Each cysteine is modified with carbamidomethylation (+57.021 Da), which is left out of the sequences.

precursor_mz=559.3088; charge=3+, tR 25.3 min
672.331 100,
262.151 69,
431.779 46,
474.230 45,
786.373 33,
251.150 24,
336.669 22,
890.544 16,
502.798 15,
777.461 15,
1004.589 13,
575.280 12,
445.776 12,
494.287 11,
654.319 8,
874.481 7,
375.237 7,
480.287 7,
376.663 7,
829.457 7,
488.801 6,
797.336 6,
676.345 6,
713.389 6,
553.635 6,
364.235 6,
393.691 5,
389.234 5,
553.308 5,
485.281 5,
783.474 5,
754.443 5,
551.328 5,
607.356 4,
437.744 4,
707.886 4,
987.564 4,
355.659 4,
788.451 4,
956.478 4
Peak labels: b2 = 251.15, y2 = 262.15, y6++ = 336.67, b3 = 364.24, b7++ = 389.23, y7++ = 393.69, b8++ = 445.78, y4 = 474.23, b9-NH3++ = 494.29, b9++ = 502.80, b10++ = 551.33, prec-H2O+++ = 553.31, prec-NH3+++ = 553.64, y5 = 575.28, b5 = 607.36, y6-H2O = 654.32, y6 = 672.33, b13++ = 707.89, y13++ = 713.39, b7 = 777.46, y7 = 786.37, b8 = 890.54, y9 = 956.48, b9-NH3 = 987.56, b9 = 1004.59
Putative peptide: HLLKDLGINPTPDSR - confident
Elemental formula: C73H122N22O23; Precursor mass error: -0.4 ppm; Backbone bonds with an ion: 10 of 14; From protein: Stp1/IreP family PP2C-type Ser/Thr phosphatase (HNV28_02915, A0A4Y6CC28); Protein positions: 68-82; Species: Myxococcus xanthus; Measured neutral mass: 1674.905 Da; Residues whose order the peaks leave open: H1-L2, K4-D5, P12-D13, S14-R15

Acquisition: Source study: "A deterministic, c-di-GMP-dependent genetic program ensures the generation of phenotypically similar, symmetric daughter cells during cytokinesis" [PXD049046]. Sample organism: Myxococcus xanthus. Recorded for this sample: material: cells; treatment: biotin 100 µM and cephalexin 35 µg/ml; time: 4 h; medium: 1% CTT liquid medium; extract: streptavidin enrichment of biotinylated proteins, on-bead tryptic digest. Digest: trypsin. Mass spectrometer: Orbitrap Exploris 480. Fragmentation method: HCD.